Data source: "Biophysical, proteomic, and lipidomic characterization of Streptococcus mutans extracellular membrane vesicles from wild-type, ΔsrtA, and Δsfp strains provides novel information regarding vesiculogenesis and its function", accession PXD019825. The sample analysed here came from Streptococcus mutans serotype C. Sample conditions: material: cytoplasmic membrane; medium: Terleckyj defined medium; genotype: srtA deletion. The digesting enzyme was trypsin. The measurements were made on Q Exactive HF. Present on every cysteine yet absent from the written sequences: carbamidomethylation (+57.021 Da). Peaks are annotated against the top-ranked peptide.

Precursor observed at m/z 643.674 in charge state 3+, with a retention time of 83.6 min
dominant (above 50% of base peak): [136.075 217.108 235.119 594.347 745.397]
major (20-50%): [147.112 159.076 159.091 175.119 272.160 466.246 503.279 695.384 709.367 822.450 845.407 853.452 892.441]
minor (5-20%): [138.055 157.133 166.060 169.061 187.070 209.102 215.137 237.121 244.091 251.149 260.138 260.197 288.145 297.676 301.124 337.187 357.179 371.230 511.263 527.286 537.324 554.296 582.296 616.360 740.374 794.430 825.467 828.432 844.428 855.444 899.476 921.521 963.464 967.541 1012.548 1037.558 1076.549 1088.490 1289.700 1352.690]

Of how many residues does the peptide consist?
Residue count: 17.

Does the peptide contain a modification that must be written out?
The answer is yes: oxidation on M11.

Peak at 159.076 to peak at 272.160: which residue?
The spacing comes out at 113.084. That corresponds to leucine or isoleucine (L/I), residue mass 113.084.

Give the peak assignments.
Imm-Y (136.08), y1+ (147.11), b2+ (159.08), y2+ (260.20), b3+ (272.16), y3-NH3+ (371.23), y4+ (503.28), internal-PHYI (511.26), y5+ (616.36), internal-PHYILA (695.38), b7+ (740.37), y6+ (745.40), b8+ (853.45), y7+ (892.44), y8-CH4SO+ (899.48), y8+ (963.46), b10+ (1037.56), y9+ (1076.55), y11+ (1352.69)

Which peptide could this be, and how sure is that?
TGIAPHYILAM(ox)ELDQLK
Probability: 0.99
Could also be: nothing close

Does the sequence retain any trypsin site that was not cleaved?
The peptide contains none.

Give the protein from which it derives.
Helix-turn-helix domain-containing protein (IGS65_007530, A0AAX1K288), residues 26 to 42.